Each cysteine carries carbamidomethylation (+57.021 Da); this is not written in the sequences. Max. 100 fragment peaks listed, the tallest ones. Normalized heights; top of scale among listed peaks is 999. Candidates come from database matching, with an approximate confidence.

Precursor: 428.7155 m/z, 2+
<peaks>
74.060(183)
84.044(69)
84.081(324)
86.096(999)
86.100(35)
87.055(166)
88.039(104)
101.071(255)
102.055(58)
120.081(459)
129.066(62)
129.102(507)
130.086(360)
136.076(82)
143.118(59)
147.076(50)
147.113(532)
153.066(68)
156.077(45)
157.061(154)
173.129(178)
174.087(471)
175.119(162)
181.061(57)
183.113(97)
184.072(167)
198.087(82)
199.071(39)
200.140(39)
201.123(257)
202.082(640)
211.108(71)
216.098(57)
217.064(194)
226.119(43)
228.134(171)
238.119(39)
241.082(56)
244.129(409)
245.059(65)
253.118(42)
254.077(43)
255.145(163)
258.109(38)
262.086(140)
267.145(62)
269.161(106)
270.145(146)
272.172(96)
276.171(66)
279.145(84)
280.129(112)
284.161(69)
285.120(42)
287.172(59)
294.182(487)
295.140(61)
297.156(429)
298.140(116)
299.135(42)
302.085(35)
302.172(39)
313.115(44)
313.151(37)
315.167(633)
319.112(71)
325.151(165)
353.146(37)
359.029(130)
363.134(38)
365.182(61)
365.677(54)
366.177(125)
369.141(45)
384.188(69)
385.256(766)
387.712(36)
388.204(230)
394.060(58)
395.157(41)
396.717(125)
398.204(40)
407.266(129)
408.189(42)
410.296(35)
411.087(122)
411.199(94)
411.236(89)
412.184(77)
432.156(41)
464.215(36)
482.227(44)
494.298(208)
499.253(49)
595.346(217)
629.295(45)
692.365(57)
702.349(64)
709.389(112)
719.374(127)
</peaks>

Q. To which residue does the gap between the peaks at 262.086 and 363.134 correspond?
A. The interval measures 101.048 and matches threonine (T), residue mass 101.048.

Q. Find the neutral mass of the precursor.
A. 855.416 Da = 2 × (m/z − 1.00728).

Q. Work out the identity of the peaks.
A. [(86.096, "immonium L/I"), (147.113, "y1"), (129.102, "y1-H2O"), (294.182, "y2"), (120.081, "immonium F"), (130.086, "y1-NH3"), (84.081, "immonium K-NH3"), (595.346, "y5"), (494.298, "y4"), (74.060, "immonium T"), (87.055, "immonium N"), (262.086, "b2"), (407.266, "y3"), (396.717, "p-CH4SO++"), (709.389, "y6"), (198.087, "b2-CH4SO"), (284.161, "internal TSL-H2O"), (276.171, "y2-H2O"), (245.059, "b2-NH3"), (692.365, "y6-NH3"), (499.253, "b5-CH4SO"), (299.135, "b3-CH4SO"), (432.156, "b4-H2O"), (302.172, "internal TSL"), (363.134, "b3")]

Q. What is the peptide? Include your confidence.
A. M(ox)NTSLFK
Assignment confidence: almost certain